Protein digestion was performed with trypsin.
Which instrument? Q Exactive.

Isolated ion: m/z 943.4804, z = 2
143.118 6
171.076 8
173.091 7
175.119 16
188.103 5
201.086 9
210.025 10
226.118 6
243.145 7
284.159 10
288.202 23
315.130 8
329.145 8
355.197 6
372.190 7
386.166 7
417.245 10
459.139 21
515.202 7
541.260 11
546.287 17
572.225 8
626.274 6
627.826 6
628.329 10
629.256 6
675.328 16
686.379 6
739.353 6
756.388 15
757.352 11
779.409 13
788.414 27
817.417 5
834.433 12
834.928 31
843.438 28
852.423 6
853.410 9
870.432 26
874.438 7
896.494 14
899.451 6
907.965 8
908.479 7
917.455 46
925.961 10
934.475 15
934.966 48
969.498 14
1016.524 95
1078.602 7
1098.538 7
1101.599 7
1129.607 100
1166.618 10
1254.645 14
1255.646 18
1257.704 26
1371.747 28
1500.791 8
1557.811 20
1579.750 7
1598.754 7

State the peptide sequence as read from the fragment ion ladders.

The precursor at m/z 943.4804 with charge 2+ has a neutral mass of 1884.946 Da.

y-ion ladder, read starting at the C-terminus, from H2O plus a proton (19.018):
y1 175.119: +156.101 = R
y2 288.202: +113.083 = L/I
y3 417.245: +129.043 = E
y4 546.287: +129.042 = E
y5 675.328: +129.041 = E
y6 788.414: +113.086 = L/I
y7 917.455: +129.041 = E
y8 1016.524: +99.069 = V
y9 1129.607: +113.083 = L/I
y10 1257.704: +128.097 = K
y11 1371.747: +114.043 = N
y12 1500.791: +129.044 = E
y13 1557.811: +57.020 = G
From the final y ion to the full peptide (MH+): 328.14 = residues not identified by this step

With a proton (1.007) as the starting point, the b ladder from the N-terminus reads:
b2 201.086: +200.079 = a mass that would fit A + E
b3 329.145: +128.059 = Q
b4 386.166: +57.021 = G
b6 629.256: +243.090 = a mass that would fit D + Q, or E + N, or G + W
b7 757.352: +128.096 = K
b8 870.432: +113.080 = L/I
b9 969.498: +99.066 = V
b10 1098.538: +129.040 = E
b? 1598.754: +500.216 = residues not identified by this step
Gap between the last b ion and the whole peptide (MH+, less water): 269.19 = a mass that would fit L/I + R

The steps fix [200.079]QGENKLVELEEELR, where a mass stands for residues that they leave open. Leu and Ile weigh the same, so both are written L.

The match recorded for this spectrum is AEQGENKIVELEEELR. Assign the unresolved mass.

The gap of 200.079 is AE, calculated 200.080.
Calculated mass 1884.943 Da; observed 1884.946 Da.

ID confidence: 99%
Labelled peaks: 175.119: y_1+; 288.202: y_2+; 417.245: y_3+; 546.287: y_4+; 675.328: y_5+; 788.414: y_6+; 917.455: y_7+; 1016.524: y_8+; 1129.607: y_9+; 1257.704: y_10+; 1371.747: y_11+; 686.379: y_11++; 1500.791: y_12+; 1557.811: y_13+; 779.409: y_13++; 843.438: y_14++; 907.965: y_15++; 201.086: b_2+; 329.145: b_3+; 386.166: b_4+; 629.256: b_6+; 757.352: b_7+; 870.432: b_8+; 969.498: b_9+; 1098.538: b_10+; 1598.754: b_14+; 899.451: y_7-H2O+; 834.433: y_14-H2O++; 834.928: y_14-NH3++; 852.423: b_8-H2O+; 853.410: b_8-NH3+; 541.260: b_10-NH3++; 173.091: a_2+; 934.475: parent-H2O++; 934.966: parent-NH3++; 243.145: internal NK; 315.130: internal EQG; 372.190: internal ENK